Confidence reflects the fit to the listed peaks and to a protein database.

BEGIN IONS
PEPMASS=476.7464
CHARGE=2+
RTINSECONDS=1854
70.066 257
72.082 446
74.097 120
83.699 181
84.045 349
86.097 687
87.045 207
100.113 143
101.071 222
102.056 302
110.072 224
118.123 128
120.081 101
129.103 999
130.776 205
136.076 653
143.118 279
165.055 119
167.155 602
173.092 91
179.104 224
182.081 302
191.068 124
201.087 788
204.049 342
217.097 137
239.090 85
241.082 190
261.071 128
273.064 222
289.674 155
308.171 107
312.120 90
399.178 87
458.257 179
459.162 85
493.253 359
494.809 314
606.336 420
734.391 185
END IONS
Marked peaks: 84.05 immonium E-H2O | 86.10 immonium L/I | 101.07 immonium Q | 102.06 immonium E | 110.07 immonium H | 143.12 a2 | 201.09 y2-H2O | 308.17 b3 | 493.25 b5 | 606.34 b6 | 734.39 b7
Top candidate: GLHGQLQEA 99%
Calculated mass: 951.4774 Da
Matched intensity: 36%
Bonds covered: 4 of 8
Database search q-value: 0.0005
Protein match: Ribosome-binding protein 1 (RRBP1, Q9P2E9)
Location: 938-946
Species: Homo sapiens
Observed mass: 951.478 Da

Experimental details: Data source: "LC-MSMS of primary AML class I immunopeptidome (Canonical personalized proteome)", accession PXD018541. Taxonomy: Homo sapiens. Sample conditions: material: leukemic blasts; clinical group: acute myeloid leukemia; extract: MHC class I peptides. Peptides analyzed as is, no protease digest. Analysis was carried out on Q Exactive HF.